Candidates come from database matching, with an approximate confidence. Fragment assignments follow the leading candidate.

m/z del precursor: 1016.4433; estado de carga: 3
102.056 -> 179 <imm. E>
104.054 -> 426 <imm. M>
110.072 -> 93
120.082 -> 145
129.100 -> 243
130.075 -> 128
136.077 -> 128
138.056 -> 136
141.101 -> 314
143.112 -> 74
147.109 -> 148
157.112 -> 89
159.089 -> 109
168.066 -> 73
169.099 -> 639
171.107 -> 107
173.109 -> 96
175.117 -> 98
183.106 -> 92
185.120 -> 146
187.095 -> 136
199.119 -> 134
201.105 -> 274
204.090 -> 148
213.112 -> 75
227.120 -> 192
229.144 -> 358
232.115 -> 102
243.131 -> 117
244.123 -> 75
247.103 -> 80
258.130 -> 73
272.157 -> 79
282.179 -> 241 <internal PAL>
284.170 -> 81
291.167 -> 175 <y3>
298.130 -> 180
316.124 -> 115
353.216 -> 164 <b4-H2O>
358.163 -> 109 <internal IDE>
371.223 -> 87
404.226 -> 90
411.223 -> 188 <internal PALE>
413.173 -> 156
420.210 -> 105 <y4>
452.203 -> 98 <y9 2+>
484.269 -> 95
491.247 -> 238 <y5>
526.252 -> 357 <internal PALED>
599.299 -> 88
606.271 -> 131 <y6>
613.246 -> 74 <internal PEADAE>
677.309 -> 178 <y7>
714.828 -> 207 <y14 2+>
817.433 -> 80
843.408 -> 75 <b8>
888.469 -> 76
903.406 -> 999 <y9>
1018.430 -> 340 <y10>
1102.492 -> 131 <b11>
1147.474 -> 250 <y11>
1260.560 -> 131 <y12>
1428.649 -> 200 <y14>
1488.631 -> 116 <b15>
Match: LGLSIDEDSGDAEADMPALEDPEADAEGSK
Confidence: very likely
Other candidates: n/a
Chemical formula: C124H195N31O56S
Precursor error: -0.1 ppm
Intensity explained: 47%
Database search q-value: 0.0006
Protein: Histidine kinase/HSP90-like ATPase domain-containing protein (KY290_011111, A0ABQ7VZP8)
Taxon: Solanum tuberosum
Order not shown by the fragments: L1-D8, S9-D11, A12-D15, P17-A18, P22-E23, G28-K30

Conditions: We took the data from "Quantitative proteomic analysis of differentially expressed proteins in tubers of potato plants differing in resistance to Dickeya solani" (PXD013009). This one is from Solanum tuberosum. Recorded for this sample: material: tuber tissue. Peptides were produced with trypsin as the protease. Acquisition was done on Q Exactive.